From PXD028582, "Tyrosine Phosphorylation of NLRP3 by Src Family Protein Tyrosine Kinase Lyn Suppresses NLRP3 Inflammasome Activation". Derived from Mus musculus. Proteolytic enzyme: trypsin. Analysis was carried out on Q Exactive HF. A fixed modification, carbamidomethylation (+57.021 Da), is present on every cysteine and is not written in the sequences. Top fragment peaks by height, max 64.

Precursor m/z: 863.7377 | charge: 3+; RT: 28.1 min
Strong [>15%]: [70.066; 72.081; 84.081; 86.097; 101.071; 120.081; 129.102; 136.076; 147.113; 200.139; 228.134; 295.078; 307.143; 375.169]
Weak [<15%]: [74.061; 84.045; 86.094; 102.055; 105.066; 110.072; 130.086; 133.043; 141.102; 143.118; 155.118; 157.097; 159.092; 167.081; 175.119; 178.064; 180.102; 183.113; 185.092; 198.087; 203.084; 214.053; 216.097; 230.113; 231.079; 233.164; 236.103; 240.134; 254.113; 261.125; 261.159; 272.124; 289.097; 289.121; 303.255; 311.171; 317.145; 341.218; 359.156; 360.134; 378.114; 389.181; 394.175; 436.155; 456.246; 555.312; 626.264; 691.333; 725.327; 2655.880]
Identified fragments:
ion	m/z
P immonium	70.07
V immonium	72.08
y1²⁺	74.06
E-H2O immonium	84.05
K-NH3 immonium	84.08
L/I immonium	86.10
Q immonium	101.07
E immonium	102.06
y1-H2O	129.10
y1-NH3	130.09
C(cam) immonium	133.04
y1	147.11
internal SP-CO	157.10
internal SP-H2O	167.08
internal SP	185.09
internal QS-H2O	198.09
a2	200.14
internal QS	216.10
b2	228.13
internal TQ	230.11
internal SPS-H2O	254.11
internal IM(ox)	261.13
internal SPS	272.12
internal M(ox)M(ox)	295.08
y2	307.14
b3-CH4SO	311.17
internal TQS	317.15
internal SPSS	359.16
b3	375.17
y3	394.18
internal PSSLA	456.25
internal PSSLAV	555.31
y5	626.26
y6	725.33
Best match: NIM(ox)M(ox)TQSPSSLAVSAGEKVTMSCK
Chance of being right: 0.90
Other contenders: nothing close
Modified residues: oxidation on M3 and oxidation on M4; Explained intensity: 70%; Backbone bonds with an ion: 7 of 23; Neutral mass: 2588.191 Da